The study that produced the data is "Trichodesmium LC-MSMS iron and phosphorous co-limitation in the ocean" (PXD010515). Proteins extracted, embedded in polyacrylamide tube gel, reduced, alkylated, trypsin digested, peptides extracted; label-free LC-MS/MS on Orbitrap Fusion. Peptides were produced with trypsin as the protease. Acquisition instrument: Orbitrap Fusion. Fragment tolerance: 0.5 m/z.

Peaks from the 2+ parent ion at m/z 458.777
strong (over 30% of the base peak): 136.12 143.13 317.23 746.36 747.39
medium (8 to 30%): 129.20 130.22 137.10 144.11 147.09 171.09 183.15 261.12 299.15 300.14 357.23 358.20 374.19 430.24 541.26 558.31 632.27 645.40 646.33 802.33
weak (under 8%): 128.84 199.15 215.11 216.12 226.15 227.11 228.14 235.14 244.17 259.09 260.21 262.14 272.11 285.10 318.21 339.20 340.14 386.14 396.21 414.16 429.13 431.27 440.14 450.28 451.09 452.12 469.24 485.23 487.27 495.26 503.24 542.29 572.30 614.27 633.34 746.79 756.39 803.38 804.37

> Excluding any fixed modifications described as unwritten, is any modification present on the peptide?
No.

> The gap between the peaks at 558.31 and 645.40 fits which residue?
gap=87.09; residue=serine (S); residue mass=87.03

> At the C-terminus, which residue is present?
Lysine (K).

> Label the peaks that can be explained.
y1 +K (147.09) | y2 +L (260.21) | y3 +G (317.23) | y4 +I (430.24) | y5 +Q (558.31) | y6 +S (645.40) | y7 +T (746.36) | y7 2+ (374.19) | b2 +GI (171.09) | b3 +T (272.11) | b5 +SQ (487.27) | y3-H2O (299.15) | y5-NH3 (541.26) | b5-H2O (469.24) | a2 (143.13) | a3 (244.17) | a6 (572.30) | y4 13C (431.27) | y6 13C (646.33)

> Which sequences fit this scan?
1. GITSQIGLK: confident, 99%

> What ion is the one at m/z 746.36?
Peak at m/z 746.36, assigned y7: the last 7 residues (TSQIGLK), charge 1+.

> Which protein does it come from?
Phycobilisome linker polypeptide (Tery_0999, Q117E7), residues 166 to 174.

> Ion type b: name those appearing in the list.
b2, b3 and b5.

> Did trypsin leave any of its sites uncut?
Count: 0.